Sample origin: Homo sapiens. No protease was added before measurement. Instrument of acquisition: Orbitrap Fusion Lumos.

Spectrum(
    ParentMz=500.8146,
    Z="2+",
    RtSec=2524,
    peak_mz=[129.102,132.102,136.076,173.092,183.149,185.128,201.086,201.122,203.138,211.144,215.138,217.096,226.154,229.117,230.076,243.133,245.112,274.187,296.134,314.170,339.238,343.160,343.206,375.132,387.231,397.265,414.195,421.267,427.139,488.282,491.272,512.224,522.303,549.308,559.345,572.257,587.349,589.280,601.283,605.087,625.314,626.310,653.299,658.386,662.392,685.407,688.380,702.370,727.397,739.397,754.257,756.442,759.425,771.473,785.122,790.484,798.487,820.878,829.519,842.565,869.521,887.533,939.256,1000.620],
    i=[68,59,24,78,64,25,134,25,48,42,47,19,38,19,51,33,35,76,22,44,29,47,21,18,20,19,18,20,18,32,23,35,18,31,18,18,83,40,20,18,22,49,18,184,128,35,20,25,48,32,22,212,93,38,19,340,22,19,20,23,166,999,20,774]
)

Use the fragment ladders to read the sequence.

The precursor ion at m/z 500.8146 carries charge 2+, so its neutral mass is 999.615 Da.

We read the y series from the C-terminus, starting from water plus a proton (19.018):
y1 132.102: +113.084 = L/I
y2 203.138: +71.036 = A
y? 549.308: +346.170 = a stretch that the mass alone does not identify
y? 662.392: +113.084 = L/I
y? 790.484: +128.092 = K
y? 887.533: +97.049 = P
Last y -> MH+ (whole peptide): 113.09 = L/I

For the b series, read from the N-terminus and start from a proton (1.007):
b2 211.144: +210.137 = a gap (could be L/I + P, in either order)
b3 339.238: +128.094 = K
b? 798.487: +459.249 = a stretch that the mass alone does not identify
b? 869.521: +71.034 = A
Last b ion to MH+ minus water: 113.09 = L/I

Putting the steps together: LPKL(346.170 Da)AL. This is not a full sequence. I and L are not distinguished.

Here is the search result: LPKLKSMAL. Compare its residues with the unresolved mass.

KSM accounts for the 346.170 gap (calc. 346.167).
Its calculated mass is 999.615 Da, and the precursor gives 999.615.

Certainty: 99%
Annotation:
132.102 → y1
183.149 → a2
185.128 → y2-H2O
203.138 → y2
211.144 → b2
226.154 → internal-PK
339.238 → b3
387.231 → y7-NH3²⁺
549.308 → y5
662.392 → y6
685.407 → internal-PKLKSM
790.484 → y7
798.487 → b7
869.521 → b8
887.533 → y8
1000.620 → p